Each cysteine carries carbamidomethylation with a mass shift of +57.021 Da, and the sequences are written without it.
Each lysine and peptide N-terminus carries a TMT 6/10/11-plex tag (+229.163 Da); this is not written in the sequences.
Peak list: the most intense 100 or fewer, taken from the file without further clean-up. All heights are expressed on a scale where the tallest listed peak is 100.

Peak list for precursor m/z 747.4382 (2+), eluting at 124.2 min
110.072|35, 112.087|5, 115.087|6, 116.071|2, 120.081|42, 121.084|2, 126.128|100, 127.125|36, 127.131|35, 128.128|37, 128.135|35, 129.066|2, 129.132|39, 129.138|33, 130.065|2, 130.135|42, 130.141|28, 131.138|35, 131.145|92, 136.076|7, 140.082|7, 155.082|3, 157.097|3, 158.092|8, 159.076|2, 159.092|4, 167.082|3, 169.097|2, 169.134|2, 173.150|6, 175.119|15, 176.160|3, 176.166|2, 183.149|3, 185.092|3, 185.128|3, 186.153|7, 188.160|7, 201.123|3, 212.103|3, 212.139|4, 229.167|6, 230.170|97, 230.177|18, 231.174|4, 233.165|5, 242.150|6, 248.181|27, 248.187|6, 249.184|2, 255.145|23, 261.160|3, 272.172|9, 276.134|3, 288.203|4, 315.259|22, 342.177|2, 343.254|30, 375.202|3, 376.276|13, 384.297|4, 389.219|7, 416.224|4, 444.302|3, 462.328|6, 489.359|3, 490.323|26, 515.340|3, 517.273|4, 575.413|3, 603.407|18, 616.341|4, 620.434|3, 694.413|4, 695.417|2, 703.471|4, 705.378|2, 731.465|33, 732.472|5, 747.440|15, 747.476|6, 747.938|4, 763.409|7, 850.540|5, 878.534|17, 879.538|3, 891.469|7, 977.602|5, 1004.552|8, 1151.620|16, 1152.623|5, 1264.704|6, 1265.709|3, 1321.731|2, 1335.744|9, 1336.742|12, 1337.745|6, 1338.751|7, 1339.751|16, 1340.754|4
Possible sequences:
#1 LFLQFVTGSPR (0.99)
PTMs: only the fixed ones
Calculated monoisotopic mass: 1492.8605 Da
Precursor mass error: +0.9 ppm
Neutral mass: 1492.862 Da
Order not fixed by the main ion series: G8-S9
Fragment ions:
mz,ion
112.087,imm. R-NH3
120.081,imm. F
121.084,imm. F isotope
126.128,reporter ion
127.125,reporter ion
127.131,reporter ion
128.128,reporter ion
128.135,reporter ion
129.132,reporter ion
129.138,reporter ion
130.135,reporter ion
130.141,reporter ion
131.138,reporter ion
131.145,reporter ion
157.097,SP-CO internal
158.092,y1-NH3
159.076,TG internal
167.082,SP-H2O internal
175.119,y1
185.092,SP internal
201.123,VT internal
230.170,intact tag
231.174,intact tag isotope
233.165,FL-CO internal
242.150,LQ internal
255.145,y2-NH3
261.160,FL internal
272.172,y2
276.134,QF internal
315.259,a1
342.177,y3-NH3
343.254,b1
375.202,QFV internal
389.219,FLQ internal
416.224,y4
462.328,a2
490.323,b2
517.273,y5
575.413,a3
603.407,b3
616.341,y6
703.471,a4
731.465,b4
732.472,b4 isotope
747.440,p 2+
747.938,p 2+ isotope
763.409,y7
850.540,a5
878.534,b5
879.538,b5 isotope
891.469,y8
977.602,b6
1004.552,y9
1151.620,y10
1152.623,y10 isotope

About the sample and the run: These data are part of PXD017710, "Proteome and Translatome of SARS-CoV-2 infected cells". The analysed material came from Homo sapiens. Sample details: run type: fraction series; material: cells; fraction: 8. Enzyme: trypsin. Data were collected with HCD fragmentation on Q Exactive HF.